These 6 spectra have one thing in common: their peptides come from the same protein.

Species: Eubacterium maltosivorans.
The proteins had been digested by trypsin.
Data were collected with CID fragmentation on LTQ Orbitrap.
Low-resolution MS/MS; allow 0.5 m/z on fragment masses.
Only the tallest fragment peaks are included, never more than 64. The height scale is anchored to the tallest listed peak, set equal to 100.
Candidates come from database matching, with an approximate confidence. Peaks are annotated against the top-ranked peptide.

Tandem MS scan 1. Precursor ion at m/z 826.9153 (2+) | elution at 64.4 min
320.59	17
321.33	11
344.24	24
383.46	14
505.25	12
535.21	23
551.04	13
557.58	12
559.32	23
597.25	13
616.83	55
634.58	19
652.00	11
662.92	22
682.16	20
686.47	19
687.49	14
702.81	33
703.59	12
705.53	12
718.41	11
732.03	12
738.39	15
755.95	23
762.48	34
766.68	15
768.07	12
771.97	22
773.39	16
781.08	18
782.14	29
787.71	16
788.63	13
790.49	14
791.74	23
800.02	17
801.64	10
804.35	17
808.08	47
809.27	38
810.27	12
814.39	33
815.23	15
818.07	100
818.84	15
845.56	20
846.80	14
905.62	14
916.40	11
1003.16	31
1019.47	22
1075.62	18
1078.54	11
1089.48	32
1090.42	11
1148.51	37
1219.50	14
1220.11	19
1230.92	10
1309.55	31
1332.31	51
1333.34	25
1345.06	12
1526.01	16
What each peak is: 505.25 y4, 790.49 y6, 1089.48 y9, 762.48 y13^2, 1019.47 b9, 1148.51 b10, 1219.50 b11, 773.39 y6-NH3, 818.07 p-H2O^2, 1090.42 y9+i
Proposed sequence: EALSYAIDREAIC(+71.04)K [very strong, 99%]

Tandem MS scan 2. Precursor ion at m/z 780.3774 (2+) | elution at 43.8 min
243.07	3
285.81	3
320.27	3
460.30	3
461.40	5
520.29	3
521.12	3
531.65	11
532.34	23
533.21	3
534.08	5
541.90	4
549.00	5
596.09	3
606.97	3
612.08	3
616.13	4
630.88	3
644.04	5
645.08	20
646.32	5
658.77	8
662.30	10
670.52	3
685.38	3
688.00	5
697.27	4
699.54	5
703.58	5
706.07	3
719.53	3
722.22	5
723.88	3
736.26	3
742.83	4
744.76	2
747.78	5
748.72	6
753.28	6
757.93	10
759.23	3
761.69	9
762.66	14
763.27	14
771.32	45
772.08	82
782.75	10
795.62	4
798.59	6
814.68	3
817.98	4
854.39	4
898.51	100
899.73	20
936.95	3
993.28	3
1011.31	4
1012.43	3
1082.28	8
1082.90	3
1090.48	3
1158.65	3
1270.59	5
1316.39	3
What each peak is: 688.00 y5, 898.51 y7, 1011.31 y8, 1082.28 y9, 1316.39 y11, 658.77 y11^2, 549.00 b5, 662.30 b6, 759.23 b7, 993.28 y8-H2O, 644.04 b6-H2O, 645.08 b6-NH3, 854.39 b8-H2O, 521.12 a5, 771.32 p-H2O^2, 772.08 p-NH3^2, 1012.43 y8+i
Proposed sequence: QDYAAIPIC(+71.04)HETK [very strong, 99%]

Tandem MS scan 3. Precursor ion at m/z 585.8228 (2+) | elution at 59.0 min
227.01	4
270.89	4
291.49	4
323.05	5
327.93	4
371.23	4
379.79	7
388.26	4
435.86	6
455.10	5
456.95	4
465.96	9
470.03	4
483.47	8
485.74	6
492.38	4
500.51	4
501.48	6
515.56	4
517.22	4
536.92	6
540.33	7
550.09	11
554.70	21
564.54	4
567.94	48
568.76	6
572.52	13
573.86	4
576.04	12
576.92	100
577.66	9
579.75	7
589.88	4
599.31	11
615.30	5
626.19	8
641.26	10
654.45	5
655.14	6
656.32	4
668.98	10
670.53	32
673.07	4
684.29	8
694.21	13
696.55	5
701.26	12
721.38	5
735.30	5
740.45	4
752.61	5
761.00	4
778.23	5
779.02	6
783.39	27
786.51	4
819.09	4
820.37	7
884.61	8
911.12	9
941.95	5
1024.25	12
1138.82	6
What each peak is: 599.31 y5, 670.53 y6, 783.39 y7, 884.61 y8, 388.26 b4, 911.12 b9, 1024.25 b10, 641.26 a7, 576.92 p-H2O^2, 577.66 p-NH3^2
Proposed sequence: NDGTLAPELIK [strong, 95%]

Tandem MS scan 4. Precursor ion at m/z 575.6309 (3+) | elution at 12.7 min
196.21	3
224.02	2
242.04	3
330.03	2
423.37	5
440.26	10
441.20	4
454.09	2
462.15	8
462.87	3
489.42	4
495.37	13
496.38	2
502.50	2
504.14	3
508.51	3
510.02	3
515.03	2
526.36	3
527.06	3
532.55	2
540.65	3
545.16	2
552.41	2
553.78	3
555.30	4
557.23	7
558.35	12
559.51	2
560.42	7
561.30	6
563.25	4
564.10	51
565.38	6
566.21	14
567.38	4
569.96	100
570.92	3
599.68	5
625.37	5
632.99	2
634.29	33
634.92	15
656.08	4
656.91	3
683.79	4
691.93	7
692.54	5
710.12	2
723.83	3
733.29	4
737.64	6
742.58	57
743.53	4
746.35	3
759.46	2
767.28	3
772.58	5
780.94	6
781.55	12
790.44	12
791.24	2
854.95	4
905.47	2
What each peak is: 767.28 y6, 462.15 y7^2, 526.36 y8^2, 634.29 y10^2, 691.93 y11^2, 742.58 y12^2, 495.37 y12^3, 242.04 b2, 440.26 b4-H2O
Proposed sequence: QITDESKRQEIYSK [very strong, 99%]

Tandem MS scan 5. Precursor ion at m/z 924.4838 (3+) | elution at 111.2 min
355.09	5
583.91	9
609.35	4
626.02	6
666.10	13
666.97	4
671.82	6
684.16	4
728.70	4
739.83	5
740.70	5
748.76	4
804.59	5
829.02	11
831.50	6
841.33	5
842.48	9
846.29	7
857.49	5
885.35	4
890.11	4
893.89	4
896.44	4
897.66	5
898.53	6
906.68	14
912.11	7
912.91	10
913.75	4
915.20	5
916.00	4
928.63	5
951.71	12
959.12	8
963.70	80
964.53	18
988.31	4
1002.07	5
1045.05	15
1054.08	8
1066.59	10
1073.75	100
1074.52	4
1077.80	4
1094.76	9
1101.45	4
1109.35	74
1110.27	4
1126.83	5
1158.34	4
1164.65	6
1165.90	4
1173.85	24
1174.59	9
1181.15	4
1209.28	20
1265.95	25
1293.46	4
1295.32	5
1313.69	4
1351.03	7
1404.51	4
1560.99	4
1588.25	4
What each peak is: 1066.59 y9, 915.20 y16^2, 963.70 y17^2, 1045.05 y18^2, 1073.75 y19^2, 1109.35 y20^2, 1173.85 y21^2, 1209.28 y22^2, 1265.95 y23^2, 355.09 b3, 846.29 b8, 1002.07 b19^2, 951.71 y8-H2O, 609.35 b6-NH3
Proposed sequence: QLLAEAGYPNGYTIDVPLSSKYPFK [very strong, 99%]

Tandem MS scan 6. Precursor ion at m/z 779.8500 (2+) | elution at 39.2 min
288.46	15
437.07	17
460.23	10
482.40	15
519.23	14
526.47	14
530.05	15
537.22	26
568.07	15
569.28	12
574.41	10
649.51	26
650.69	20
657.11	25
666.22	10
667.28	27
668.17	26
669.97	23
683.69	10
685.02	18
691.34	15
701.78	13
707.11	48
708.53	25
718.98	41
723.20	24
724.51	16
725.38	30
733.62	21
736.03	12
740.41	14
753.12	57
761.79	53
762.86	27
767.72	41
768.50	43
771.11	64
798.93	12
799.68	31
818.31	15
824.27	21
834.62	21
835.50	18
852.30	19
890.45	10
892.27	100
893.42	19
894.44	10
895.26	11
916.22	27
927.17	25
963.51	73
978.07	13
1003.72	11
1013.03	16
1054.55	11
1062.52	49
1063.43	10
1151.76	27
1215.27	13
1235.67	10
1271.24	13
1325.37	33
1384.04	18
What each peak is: 537.22 y4, 707.11 y6, 892.27 y8, 963.51 y9, 482.40 y9^2, 1062.52 y10, 657.11 y12^2, 667.28 b6, 852.30 b8, 1325.37 b12, 519.23 y4-H2O, 818.31 y7-NH3, 771.11 p-H2O^2, 893.42 y8+i, 1063.43 y10+i
Proposed sequence: MDSYVAGQGIEC(+71.04)SK [very strong, 99%]

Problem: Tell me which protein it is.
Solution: ABC transporter substrate-binding protein (CPZ25_008150, A0A4P9C9G0).

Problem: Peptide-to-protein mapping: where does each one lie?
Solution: NDGTLAPELIK (76-86), MDSYVAGQGIECSK (212-225), EALSYAIDREAICK (307-320), QLLAEAGYPNGYTIDVPLSSKYPFK (357-381), QITDESKRQEIYSK (466-479), QDYAAIPICHETK (487-499).

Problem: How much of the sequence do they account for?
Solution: In residues: 91 of 526, or 17%.